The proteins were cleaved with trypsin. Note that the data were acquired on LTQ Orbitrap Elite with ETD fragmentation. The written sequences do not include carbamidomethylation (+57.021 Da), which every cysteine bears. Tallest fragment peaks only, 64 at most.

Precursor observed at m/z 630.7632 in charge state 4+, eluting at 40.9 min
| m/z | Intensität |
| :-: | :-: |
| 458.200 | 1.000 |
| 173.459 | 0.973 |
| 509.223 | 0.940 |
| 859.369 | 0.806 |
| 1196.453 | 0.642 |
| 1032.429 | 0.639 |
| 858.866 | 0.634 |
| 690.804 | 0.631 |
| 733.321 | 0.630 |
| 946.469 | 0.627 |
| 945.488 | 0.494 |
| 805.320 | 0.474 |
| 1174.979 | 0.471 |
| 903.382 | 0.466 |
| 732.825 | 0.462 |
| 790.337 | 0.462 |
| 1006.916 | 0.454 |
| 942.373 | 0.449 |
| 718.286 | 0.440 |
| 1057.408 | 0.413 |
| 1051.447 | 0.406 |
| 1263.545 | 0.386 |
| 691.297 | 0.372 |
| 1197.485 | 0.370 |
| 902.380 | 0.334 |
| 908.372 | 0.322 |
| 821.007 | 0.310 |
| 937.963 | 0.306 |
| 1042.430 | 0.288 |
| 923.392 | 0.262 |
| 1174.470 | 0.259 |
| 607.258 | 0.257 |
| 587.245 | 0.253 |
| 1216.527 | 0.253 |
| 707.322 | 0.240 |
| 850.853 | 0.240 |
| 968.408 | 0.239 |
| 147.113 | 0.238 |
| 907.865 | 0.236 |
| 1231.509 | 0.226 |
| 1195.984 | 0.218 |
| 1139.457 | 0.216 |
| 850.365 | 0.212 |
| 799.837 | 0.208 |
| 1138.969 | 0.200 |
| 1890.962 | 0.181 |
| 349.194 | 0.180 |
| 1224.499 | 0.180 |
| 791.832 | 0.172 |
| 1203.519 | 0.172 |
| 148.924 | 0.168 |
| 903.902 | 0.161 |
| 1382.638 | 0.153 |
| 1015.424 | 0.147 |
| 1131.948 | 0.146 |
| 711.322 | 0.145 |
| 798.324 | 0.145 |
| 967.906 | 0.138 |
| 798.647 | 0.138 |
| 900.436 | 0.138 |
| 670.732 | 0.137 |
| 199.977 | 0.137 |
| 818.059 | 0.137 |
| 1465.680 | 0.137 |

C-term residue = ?
Lysine, written K.

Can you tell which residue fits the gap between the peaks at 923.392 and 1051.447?
The distance between the peaks is 128.055, which fits the residue mass of glutamine (Q), 128.059.

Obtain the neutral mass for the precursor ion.
That works out to 2519.024 Da: (m/z − 1.00728) × 4.

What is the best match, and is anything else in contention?
IMSCTPDTQCPRDHSMEDPDK (very strong, 99%)

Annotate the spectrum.
147.11 y1, 349.19 c3, 458.20 z4, 509.22 c4, 587.25 z5, 607.26 z10++, 707.32 c6, 718.29 z6, 732.83 c12++, 733.32 c12++ isotope, 790.34 c13++, 799.84 z13++, 805.32 z7, 850.37 z14++, 858.87 c14++, 859.37 c14++ isotope, 902.38 c15++, 907.87 z15++, 908.37 z15++ isotope, 923.39 c8, 942.37 z8, 967.91 c16++, 968.41 c16++ isotope, 1006.92 z17++, 1032.43 c17++, 1051.45 c9, 1057.41 z9, 1195.98 c20++